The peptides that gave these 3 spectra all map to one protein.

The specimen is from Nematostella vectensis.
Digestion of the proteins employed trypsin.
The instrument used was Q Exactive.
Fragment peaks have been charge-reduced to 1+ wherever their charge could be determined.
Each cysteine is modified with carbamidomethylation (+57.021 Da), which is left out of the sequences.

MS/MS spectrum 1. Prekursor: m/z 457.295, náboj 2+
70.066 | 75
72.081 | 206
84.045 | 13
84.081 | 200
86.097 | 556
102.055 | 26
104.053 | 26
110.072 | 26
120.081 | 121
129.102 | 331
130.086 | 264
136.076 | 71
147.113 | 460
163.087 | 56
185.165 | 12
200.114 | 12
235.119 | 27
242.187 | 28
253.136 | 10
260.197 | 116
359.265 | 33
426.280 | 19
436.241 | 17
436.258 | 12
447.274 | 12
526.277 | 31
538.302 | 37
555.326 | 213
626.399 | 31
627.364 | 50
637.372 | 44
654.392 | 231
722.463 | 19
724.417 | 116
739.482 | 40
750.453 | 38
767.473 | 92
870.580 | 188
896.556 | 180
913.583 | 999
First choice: [+43.0058]-RLIEVLK (0.85); something unlisted (0.15)
Peak labels:
913.583,p
86.097,imm(L/I)
147.113,y(1)
129.102,y(1)-H2O
130.086,y(1)-NH3
654.392,b(5)
555.326,b(4)
72.081,imm(V)
84.081,imm(K-NH3)
260.197,y(2)
767.473,b(6)
637.372,b(5)-NH3
739.482,a(6)
750.453,b(6)-NH3
538.302,b(4)-NH3
359.265,y(3)
626.399,a(5)
242.187,y(2)-H2O
102.055,imm(E)
426.280,b(3)
84.045,imm(E-H2O)
200.114,b(1)

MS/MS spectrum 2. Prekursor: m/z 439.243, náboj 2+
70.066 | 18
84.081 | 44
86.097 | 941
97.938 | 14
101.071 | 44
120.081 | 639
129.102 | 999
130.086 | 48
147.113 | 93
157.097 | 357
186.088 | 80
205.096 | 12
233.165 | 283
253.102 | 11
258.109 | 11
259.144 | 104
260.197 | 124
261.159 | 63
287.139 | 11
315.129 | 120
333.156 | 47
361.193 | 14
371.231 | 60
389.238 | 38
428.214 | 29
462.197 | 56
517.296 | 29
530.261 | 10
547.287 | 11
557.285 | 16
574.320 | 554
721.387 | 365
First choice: [+43.0058]-LFGQELK (0.90)
Peak labels:
129.102,a(1)
86.097,imm(L/I)
120.081,imm(F)
574.320,y(5)
721.387,y(6)
157.097,b(1)
260.197,y(2)
315.129,internal GQE
147.113,y(1)
186.088,internal GQ
371.231,y(3)-H2O
462.197,internal FGQE
130.086,y(1)-NH3
333.156,internal FGQ
101.071,imm(Q)
84.081,imm(K-NH3)
389.238,y(3)
517.296,y(4)
428.214,internal GQEL
205.096,internal FG
258.109,internal QE

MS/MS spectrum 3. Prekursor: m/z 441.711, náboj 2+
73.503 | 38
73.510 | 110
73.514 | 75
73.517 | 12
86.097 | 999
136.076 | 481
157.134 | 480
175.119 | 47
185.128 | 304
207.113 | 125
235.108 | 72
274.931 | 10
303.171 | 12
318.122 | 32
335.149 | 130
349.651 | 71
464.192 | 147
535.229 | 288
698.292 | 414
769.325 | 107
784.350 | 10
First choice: LAYAECR (0.99)
Peak labels:
86.097,imm(L/I)
136.076,imm(Y)
157.134,a(2)
698.292,y(5)
185.128,b(2)
535.229,y(4)
464.192,y(3)
335.149,y(2)
207.113,internal AY-CO
769.325,y(6)
235.108,internal AY
349.651,y(5)^2
175.119,y(1)
318.122,y(2)-NH3

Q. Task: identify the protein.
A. Vitellogenin (NEMVEDRAFT_v1g205229, A7S177).

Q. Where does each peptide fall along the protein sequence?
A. RLIEVLK (385-391), LFGQELK (845-851), LAYAECR (1315-1321).

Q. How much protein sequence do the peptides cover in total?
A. Coverage: 21 of 1488 residues, 1%.